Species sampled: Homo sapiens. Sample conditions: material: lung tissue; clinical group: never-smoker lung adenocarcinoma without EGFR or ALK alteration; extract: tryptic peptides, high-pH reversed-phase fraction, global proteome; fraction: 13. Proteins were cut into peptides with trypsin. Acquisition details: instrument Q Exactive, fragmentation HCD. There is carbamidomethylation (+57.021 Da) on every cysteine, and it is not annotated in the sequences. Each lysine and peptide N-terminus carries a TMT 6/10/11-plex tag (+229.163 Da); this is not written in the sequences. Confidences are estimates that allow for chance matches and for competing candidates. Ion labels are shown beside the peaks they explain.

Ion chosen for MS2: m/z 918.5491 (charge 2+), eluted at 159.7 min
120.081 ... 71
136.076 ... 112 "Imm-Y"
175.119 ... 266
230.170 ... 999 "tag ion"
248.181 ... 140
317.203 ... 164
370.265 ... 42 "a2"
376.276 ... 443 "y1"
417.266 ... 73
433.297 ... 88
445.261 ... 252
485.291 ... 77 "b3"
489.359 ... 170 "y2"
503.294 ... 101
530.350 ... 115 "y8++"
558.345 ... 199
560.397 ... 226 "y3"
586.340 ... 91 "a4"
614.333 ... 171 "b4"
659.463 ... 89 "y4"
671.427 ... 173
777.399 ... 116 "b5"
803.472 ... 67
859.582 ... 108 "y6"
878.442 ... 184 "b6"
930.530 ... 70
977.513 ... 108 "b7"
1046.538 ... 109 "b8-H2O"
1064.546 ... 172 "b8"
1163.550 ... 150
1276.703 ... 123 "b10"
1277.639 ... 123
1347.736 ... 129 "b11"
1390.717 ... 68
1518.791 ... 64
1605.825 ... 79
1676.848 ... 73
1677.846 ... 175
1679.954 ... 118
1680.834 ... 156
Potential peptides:
  PASEYTVSLVAIK | 0.99
Modifications: only the fixed ones
Chemical formula: C79[13C]8H144N16[15N]2O24
Theoretical neutral mass: 1835.0810 Da
Bonds covered: 10 of 12
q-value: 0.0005
From protein: Fibronectin (FN1, P02751)
Protein positions: 1058-1070
Measured neutral mass: 1835.084 Da